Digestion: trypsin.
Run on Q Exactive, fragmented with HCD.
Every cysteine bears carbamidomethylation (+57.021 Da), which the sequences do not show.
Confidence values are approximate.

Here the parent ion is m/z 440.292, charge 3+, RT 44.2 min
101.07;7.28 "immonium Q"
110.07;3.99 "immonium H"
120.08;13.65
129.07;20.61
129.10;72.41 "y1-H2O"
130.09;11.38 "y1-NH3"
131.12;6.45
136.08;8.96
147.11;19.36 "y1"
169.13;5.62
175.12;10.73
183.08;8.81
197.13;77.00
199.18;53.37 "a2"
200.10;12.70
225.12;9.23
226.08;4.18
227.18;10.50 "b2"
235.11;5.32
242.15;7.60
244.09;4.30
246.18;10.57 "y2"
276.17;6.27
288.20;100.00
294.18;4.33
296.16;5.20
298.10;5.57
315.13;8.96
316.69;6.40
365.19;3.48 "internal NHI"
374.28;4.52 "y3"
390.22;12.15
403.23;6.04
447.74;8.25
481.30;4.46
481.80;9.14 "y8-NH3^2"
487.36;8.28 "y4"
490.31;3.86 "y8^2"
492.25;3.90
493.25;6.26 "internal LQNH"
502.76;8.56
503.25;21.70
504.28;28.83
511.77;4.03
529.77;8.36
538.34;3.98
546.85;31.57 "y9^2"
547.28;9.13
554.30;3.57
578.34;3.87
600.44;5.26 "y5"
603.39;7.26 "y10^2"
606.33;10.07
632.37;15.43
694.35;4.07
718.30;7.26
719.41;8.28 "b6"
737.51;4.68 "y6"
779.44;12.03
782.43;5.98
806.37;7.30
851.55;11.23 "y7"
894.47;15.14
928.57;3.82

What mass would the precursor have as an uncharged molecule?
By the relation M = (m/z − 1.00728) × 3, M is 1317.854 Da.

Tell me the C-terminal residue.
Lysine (K)

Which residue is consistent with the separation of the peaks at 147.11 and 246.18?
The residue matching the gap of 99.07 is valine (V), residue mass 99.07.

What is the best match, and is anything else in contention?
LILQNHILKVK [99%]

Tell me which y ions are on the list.
y1, y2, y3, y4, y5, y6, y7, y8, y9 and y10.

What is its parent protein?
Periostin (POSTN, Q15063), residues 427 to 437.